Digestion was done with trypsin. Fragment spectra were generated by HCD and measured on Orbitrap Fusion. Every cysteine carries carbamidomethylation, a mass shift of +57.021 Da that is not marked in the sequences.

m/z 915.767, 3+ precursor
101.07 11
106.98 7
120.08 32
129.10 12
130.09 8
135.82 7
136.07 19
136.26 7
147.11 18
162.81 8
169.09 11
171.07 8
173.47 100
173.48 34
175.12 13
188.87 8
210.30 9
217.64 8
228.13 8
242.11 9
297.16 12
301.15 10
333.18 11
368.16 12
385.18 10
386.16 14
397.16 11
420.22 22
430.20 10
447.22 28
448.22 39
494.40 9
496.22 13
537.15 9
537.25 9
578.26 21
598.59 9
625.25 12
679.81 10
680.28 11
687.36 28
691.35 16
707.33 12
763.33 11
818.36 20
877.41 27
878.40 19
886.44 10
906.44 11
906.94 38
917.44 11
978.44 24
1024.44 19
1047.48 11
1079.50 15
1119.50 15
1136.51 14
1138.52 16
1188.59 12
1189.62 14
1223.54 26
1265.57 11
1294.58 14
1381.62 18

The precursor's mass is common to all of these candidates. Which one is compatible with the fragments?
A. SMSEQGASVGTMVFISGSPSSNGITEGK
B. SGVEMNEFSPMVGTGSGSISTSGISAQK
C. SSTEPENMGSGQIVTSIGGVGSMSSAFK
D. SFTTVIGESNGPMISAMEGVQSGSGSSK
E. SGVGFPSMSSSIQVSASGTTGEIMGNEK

E, namely SGVGFPSMSSSIQVSASGTTGEIMGNEK. Matched ions (b and y): 4 for A, 1 for B, 1 for C, 2 for D and 16 for E.

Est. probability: 0.99
Ion assignments:
101.07 → imm(Q)
120.08 → imm(F)
129.10 → y1-18
130.09 → y1-17
147.11 → y1
301.15 → b4
420.22 → a5
430.20 → y4-17
447.22 → y4
448.22 → b5
578.26 → y5
691.35 → y6
763.33 → b8
877.41 → y8
978.44 → y9
1024.44 → b11
1079.50 → y10
1119.50 → b12-18
1136.51 → y11
1223.54 → y12
1265.57 → b13
1294.58 → y13
1381.62 → y14